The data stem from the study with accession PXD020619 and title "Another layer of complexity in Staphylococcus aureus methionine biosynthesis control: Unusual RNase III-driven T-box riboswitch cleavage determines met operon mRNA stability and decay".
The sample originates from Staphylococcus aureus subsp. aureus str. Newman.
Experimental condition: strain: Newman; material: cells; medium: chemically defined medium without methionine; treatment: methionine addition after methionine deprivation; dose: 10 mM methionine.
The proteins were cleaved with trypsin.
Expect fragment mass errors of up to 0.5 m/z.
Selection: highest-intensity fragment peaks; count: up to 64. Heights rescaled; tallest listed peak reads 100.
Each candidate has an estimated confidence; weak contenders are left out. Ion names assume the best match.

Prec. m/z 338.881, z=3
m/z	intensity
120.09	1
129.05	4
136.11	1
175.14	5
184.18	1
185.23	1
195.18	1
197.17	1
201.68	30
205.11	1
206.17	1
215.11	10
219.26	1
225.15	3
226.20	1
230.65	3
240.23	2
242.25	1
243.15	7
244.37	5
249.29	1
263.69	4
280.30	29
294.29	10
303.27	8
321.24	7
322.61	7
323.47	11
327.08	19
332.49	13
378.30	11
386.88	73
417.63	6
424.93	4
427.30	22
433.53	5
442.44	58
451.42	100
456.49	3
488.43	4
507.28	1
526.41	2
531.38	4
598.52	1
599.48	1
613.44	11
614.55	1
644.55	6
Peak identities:
| m/z | ion |
|---|---|
| 175.14 | y1 |
| 201.68 | y3(2+) |
| 215.11 | a2 |
| 225.15 | b2-H2O |
| 243.15 | b2 |
| 303.27 | y2 |
| 386.88 | y6(2+) |
| 442.44 | y7-H2O(2+) |
| 451.42 | y7(2+) |
| 531.38 | y4 |
| 613.44 | b5 |
| 614.55 | b5 M+1 |
| 644.55 | y5 |
Proposed peptides: {"IEKIEVKR": 0.99}
Chemical formula: C45H83N13O13
Intensity explained: 62%
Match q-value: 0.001
Species: Staphylococcus aureus
Precursor neutral mass: 1013.621 Da